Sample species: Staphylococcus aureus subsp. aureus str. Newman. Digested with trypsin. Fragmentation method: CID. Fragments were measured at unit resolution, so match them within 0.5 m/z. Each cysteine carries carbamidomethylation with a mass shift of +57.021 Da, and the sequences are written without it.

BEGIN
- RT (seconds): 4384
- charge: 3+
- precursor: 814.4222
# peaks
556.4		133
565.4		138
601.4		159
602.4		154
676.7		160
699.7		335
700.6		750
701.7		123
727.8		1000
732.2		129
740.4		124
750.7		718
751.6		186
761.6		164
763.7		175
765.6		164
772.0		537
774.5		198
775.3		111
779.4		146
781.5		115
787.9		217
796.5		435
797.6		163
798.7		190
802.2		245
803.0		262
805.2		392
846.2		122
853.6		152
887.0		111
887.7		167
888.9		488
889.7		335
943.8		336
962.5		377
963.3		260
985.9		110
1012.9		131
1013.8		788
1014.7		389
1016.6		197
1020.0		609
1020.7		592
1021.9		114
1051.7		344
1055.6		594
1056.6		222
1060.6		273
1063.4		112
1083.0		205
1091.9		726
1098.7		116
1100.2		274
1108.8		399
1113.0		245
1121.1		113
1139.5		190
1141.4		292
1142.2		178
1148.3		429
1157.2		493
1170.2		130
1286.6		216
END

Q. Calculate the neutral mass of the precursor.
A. 2440.245 Da, found by subtracting 1.00728 from the m/z and multiplying the difference by 3.

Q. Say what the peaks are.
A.
mz,ion
556.4,b5
565.4,y10 2+
740.4,b7
772.0,y21 3+
774.5,y7
775.3,y7 isotope
887.0,y16 2+
943.8,y17 2+
1016.6,y9
1051.7,y19 2+
1091.9,b20 2+
1108.8,y20 2+
1148.3,b21 2+
1157.2,y21 2+

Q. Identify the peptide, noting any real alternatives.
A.
* KPNTDLALENTDIELGDRGEIK (0.99)

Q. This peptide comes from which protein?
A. Pyridine nucleotide-disulfide oxidoreductase (NWMN_0557, A0A0H3KB76), residues 255 to 276.

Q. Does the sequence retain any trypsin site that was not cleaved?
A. After R18; 1 in total.